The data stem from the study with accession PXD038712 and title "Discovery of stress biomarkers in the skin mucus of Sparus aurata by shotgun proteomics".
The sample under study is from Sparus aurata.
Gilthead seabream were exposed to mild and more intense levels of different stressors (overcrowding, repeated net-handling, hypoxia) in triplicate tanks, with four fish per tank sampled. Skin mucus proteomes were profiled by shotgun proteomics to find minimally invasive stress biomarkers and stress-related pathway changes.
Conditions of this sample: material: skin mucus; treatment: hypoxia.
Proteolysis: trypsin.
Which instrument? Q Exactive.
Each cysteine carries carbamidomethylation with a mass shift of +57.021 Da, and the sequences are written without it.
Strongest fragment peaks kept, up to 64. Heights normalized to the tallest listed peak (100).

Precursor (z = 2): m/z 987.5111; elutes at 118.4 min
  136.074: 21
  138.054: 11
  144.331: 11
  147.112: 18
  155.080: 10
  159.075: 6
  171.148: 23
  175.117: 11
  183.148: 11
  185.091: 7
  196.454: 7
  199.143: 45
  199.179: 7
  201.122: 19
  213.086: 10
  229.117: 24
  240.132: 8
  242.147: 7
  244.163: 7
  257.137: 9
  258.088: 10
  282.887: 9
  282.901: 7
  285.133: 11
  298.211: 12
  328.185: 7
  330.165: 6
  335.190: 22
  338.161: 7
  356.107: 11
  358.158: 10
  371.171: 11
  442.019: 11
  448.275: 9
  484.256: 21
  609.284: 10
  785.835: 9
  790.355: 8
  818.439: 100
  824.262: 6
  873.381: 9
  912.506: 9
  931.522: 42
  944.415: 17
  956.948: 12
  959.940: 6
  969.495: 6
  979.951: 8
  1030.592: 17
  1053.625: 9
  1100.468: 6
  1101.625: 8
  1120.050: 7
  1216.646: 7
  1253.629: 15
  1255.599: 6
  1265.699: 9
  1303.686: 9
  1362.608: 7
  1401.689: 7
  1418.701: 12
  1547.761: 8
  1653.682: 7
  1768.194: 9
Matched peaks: 818.44 is y7; 199.14 is b2; 931.52 is y8; 229.12 is int VE; 171.15 is a2; 335.19 is y3; 484.26 is int LPCL; 201.12 is int IS; 147.11 is y1; 1030.59 is y9; 944.42 is b9; 1253.63 is b12; 1418.70 is y13; 298.21 is b3; 371.17 is int LPC; 358.16 is int VEE; 258.09 is int PC; 1303.69 is y12; 873.38 is b8; 448.28 is y4; 1101.63 is y10; 1547.76 is y14; 328.19 is int VVE; 1401.69 is y13-NH3; 1216.65 is y11
Proposed peptide: VVVEEDSDAVLPCLISTK (0.99)
Molecular formula: C85H144N20O31S; Calculated mass: 1973.0027 Da; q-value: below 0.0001; Source protein: CD276 antigen homolog (LOC115583250, A0A671X1D0); Location: 36-53; Organism: Sparus aurata